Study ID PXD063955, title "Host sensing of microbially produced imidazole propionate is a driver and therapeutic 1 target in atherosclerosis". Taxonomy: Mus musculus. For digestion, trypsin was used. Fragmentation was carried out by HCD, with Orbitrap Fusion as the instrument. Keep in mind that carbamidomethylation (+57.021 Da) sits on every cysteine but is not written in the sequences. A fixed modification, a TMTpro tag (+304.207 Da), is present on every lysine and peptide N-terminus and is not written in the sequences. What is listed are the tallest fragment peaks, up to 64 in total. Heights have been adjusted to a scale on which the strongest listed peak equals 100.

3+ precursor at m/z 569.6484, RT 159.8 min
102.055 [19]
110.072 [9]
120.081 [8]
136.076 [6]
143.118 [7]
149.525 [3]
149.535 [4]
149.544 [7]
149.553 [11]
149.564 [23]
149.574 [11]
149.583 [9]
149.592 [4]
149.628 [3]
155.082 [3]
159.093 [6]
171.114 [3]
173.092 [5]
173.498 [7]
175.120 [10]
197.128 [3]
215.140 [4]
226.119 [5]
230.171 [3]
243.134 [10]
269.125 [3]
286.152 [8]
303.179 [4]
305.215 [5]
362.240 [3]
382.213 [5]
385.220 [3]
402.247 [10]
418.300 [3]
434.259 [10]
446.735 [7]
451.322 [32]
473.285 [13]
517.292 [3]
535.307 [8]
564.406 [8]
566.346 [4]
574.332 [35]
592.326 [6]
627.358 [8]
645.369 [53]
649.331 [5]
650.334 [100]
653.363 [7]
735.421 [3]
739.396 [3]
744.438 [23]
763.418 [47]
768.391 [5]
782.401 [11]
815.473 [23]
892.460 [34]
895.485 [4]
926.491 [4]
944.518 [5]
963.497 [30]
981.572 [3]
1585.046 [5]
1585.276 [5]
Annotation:
mz,ion
175.120,y1+ +R
303.179,y2+ +Q
402.247,y3+ +V
473.285,y4+ +A
574.332,y5+ +T
645.369,y6+ +A
744.438,y7+ +V
815.473,y8+ +A
944.518,y9+ +E
434.259,b1+ +E
535.307,b2+ +T
650.334,b3+ +D
763.418,b4+ +L
892.460,b5+ +E
963.497,b6+ +A
286.152,y2-NH3+
385.220,y3-NH3+
627.358,y6-H2O+
517.292,b2-H2O+
735.421,a4+
143.118,int AV-CO
155.082,int AT-H2O
171.114,int AV
173.092,int AT
215.140,int LE-CO
243.134,int LE
102.055,imm. E
305.215,cleaved tag
Top hit: ETDLEAVATAVQR
Probability: 99%
Intensity explained: 67%
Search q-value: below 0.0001
Neutral mass: 1705.923 Da